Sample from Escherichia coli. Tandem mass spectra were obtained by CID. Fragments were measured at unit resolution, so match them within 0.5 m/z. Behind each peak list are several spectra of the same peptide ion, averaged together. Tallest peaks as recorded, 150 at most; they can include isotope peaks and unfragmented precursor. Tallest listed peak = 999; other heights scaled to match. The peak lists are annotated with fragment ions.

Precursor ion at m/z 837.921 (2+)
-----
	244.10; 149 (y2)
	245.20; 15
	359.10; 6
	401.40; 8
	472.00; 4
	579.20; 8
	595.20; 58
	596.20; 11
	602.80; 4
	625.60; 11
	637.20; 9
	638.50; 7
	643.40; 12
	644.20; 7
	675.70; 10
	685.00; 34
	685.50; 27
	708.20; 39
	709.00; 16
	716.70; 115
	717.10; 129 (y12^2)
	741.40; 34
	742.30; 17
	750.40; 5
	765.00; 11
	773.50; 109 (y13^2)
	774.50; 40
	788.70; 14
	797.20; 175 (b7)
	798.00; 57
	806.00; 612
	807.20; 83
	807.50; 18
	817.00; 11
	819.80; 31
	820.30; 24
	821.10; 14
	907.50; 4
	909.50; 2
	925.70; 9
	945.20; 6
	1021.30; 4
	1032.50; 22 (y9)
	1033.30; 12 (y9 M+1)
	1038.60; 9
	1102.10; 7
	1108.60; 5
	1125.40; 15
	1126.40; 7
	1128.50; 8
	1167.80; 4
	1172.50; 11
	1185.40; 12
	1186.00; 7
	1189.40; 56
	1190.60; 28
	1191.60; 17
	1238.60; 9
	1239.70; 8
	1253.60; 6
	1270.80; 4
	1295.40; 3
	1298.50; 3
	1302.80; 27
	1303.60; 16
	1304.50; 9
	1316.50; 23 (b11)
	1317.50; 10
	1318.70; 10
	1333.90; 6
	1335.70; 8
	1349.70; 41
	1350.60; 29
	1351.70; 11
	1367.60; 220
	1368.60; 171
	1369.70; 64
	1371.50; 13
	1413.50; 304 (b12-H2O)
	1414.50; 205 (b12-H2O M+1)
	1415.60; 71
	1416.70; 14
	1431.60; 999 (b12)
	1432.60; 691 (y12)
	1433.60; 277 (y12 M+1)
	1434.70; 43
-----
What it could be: {"EIPM[Oxidation]RPGQLFMDPK": "firm"}
Intensity explained: 56%